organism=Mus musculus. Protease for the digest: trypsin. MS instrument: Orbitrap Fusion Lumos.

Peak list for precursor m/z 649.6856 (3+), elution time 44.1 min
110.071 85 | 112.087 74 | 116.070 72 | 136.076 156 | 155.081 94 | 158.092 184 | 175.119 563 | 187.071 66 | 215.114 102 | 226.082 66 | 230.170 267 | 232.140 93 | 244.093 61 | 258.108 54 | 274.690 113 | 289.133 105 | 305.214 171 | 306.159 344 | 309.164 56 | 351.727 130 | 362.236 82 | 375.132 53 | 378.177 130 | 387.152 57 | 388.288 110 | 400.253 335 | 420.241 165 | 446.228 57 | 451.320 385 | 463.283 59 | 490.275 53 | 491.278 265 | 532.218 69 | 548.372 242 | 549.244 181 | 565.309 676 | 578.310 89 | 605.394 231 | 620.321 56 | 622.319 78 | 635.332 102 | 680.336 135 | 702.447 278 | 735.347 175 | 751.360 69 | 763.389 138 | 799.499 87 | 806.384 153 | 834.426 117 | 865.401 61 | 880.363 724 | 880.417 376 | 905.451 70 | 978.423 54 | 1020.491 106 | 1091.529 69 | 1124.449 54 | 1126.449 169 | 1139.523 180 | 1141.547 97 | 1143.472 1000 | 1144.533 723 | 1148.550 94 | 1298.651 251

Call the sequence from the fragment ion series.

The neutral mass of the precursor (m/z 649.6856, 3+) is 1946.035 Da.

We read the y series from the C-terminus, starting from water plus a proton (19.018):
y1 451.320: +432.302 = K(+304.21)
y2 548.372: +97.052 = P
y3 605.394: +57.022 = G
y4 702.447: +97.053 = P
y5 799.499: +97.052 = P
Subtracting the last y ion from MH+: 1147.54 = residues left unassigned

b ions, from the N-terminus, starting at a proton (1.007):
b1 362.236: +361.229 = G with the terminal +304.21
b2 491.278: +129.042 = E
b3 578.310: +87.032 = S
b4 635.332: +57.022 = G
b5 763.389: +128.057 = Q
b6 834.426: +71.037 = A
b 1020.491: +186.065 = a gap that fits W, or A + D, or E + G (order open)
b 1091.529: +71.038 = A
b 1148.550: +57.021 = G

Reading, N- to C-terminus: [TMTpro]-GESGQA<186.065>AGPPGPK[TMTpro] (unresolved stretches are given as masses).

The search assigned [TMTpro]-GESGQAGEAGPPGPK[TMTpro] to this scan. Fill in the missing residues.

- GE: calculated 186.064, observed 186.065
Calculated mass 1946.035 Da; observed 1946.035 Da.

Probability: 0.99
Assigned peaks: internal-AGE at 258.108, y2++ at 274.690, cleaved tag at 305.214, y4++ at 351.727, b1 at 362.236, y5++ at 400.253, y1 at 451.320, a2 at 463.283, b2 at 491.278, y2 at 548.372, b3 at 578.310, y3 at 605.394, b4 at 635.332, y4 at 702.447, b5 at 763.389, y5 at 799.499, b6 at 834.426, b8 at 1020.491, b9 at 1091.529, b10 at 1148.550
Likely interfering peptide: [TMTpro]-DAEDAVYGR (2+, m/z 650.33): y1 at 175.119, y2 at 232.140, y5 at 565.309, b3 at 620.321, y6 at 680.336, b4 at 735.347, b5 at 806.384, y8 at 880.417, b6 at 905.451